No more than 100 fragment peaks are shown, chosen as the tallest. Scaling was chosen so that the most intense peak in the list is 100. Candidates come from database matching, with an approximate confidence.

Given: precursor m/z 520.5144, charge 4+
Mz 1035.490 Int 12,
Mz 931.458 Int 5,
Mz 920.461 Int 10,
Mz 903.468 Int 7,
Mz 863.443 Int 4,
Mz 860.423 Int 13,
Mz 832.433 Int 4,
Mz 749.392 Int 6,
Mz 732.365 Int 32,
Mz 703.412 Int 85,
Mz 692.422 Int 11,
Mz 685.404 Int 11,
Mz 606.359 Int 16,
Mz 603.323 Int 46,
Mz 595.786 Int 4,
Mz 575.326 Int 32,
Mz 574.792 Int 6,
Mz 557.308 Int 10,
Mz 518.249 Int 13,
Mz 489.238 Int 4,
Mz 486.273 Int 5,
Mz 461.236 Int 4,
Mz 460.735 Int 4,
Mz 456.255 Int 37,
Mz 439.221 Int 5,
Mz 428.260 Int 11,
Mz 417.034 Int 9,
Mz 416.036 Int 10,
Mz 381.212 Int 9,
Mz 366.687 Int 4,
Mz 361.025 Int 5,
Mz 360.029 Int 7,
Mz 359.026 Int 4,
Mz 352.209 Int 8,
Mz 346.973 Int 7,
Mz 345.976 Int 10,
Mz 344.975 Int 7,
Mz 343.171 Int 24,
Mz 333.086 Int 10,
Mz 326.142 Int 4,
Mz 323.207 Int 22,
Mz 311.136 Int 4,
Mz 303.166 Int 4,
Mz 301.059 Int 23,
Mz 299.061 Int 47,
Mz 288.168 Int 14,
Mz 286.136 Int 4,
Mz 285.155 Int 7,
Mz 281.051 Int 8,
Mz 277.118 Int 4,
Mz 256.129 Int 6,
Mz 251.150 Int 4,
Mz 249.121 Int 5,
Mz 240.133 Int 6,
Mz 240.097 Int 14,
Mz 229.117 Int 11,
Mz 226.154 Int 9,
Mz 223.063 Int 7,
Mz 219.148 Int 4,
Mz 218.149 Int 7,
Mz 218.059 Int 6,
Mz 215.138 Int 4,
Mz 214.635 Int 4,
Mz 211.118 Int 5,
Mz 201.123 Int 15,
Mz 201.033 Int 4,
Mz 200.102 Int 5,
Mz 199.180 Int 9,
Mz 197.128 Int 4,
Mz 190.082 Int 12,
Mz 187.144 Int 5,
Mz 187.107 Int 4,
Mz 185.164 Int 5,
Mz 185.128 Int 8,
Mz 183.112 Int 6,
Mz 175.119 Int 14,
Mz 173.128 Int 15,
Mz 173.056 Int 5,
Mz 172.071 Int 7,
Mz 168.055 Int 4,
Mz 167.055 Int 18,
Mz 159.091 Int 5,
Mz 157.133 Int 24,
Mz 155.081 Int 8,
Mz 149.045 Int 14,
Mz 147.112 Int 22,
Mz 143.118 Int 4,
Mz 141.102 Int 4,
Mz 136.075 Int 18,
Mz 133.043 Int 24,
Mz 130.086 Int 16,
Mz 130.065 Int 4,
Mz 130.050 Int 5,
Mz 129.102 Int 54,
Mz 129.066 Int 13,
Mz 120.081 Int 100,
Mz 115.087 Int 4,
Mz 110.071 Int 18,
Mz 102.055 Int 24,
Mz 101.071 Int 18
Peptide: ARDLFEQALDGC[+57.0215]PPKYAK [secure, 99%]
Calculated monoisotopic mass: 2078.0255 Da; Matched intensity: 65%; Taxon: Homo sapiens
Identified fragments: 101.071 imm(Q); 102.055 imm(E); 120.081 imm(F); 129.102 y1-H2O; 130.086 y1-NH3; 133.043 imm(C(cam)); 136.075 imm(Y); 147.112 y1; 157.133 int AL-CO; 173.056 int DG; 185.128 int AL; 200.102 int QA; 201.123 y2-NH3; 211.118 b2-NH3; 218.059 int GC[+57.0215]; 218.149 y2; 226.154 int PK; 229.117 int DL; 249.121 int FE-CO; 277.118 int FE; 286.136 int LDG; 323.207 int PPK; 326.142 b3-NH3; 333.086 int DGC[+57.0215]; 343.171 b3; 352.209 y6(2+); 366.687 b6(2+); 381.212 y3; 428.260 a4; 456.255 b4; 460.735 y8(2+); 461.236 y8(2+) isotope; 486.273 int PPKY; 518.249 y9(2+); 557.308 int PPKYA; 574.792 y10(2+); 575.326 a5; 603.323 b5; 606.359 y5; 703.412 y6; 732.365 b6; 832.433 a7; 860.423 b7; 863.443 y7; 903.468 a8; 920.461 y8; 931.458 b8; 1035.490 y9

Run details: Sample from Homo sapiens. Sample details: material: peripheral blood mononuclear cells; treatment: inflammatory stimulation plus dexamethasone; extract: nuclear proteins; method: Q Exactive LC-MS/MS. The protease here was trypsin. The experiment used HCD for fragmentation.